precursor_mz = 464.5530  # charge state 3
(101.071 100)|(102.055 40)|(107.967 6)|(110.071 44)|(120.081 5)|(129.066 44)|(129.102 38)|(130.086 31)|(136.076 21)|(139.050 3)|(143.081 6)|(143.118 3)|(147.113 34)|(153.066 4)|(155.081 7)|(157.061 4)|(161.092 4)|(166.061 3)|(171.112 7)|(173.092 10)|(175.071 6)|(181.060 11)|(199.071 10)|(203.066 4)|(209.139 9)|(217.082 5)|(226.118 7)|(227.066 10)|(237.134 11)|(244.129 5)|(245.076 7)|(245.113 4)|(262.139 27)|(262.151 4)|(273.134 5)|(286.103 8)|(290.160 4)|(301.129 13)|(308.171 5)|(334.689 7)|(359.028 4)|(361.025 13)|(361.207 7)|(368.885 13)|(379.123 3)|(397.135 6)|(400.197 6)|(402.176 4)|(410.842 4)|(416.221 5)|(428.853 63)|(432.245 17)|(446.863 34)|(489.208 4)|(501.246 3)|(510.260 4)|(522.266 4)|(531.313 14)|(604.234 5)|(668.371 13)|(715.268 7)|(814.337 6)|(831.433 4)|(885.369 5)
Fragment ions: 101.071 (a2) | 102.055 (Imm-E) | 110.071 (Imm-H) | 129.066 (b2) | 129.102 (y1-H2O) | 130.086 (y1-NH3) | 136.076 (Imm-Y) | 143.118 (int(VA-CO)) | 147.113 (y1) | 171.112 (int(VA)) | 175.071 (int(DS-CO)) | 203.066 (int(DS)) | 209.139 (int(HV-CO)) | 217.082 (int(ED-CO)) | 227.066 (int(ED-H2O)) | 237.134 (int(HV)) | 244.129 (y2-H2O) | 245.076 (int(ED)) | 245.113 (y2-NH3) | 262.139 (y2) | 273.134 (int(YH-CO)) | 301.129 (int(YH)) | 308.171 (int(HVA)) | 334.689 (y6²⁺) | 361.207 (y3) | 400.197 (int(YHV)) | 402.176 (int(TYH)) | 416.221 (y7²⁺) | 432.245 (y4) | 489.208 (int(STYH)) | 501.246 (int(TYHV)) | 510.260 (y9²⁺) | 531.313 (y5) | 668.371 (y6) | 831.433 (y7)
Potential peptides:
- GAEDSTYHVAVDK, probability 0.99
PTMs: none | Chemical formula: C59H90N16O23 | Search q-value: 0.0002 | Source protein: Leukemia inhibitory factor receptor (Lifr, O70535) | Residues: 482-494 | Organism: Rattus norvegicus | Measured neutral mass: 1390.637 Da | Order not shown by the fragments: G1-A2, E3-D4, S5-T6

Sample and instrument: Organism: Rattus norvegicus. Experimental condition: method: nanoLC-MS/MS, data-dependent acquisition, label-free. Cleavage enzyme: trypsin.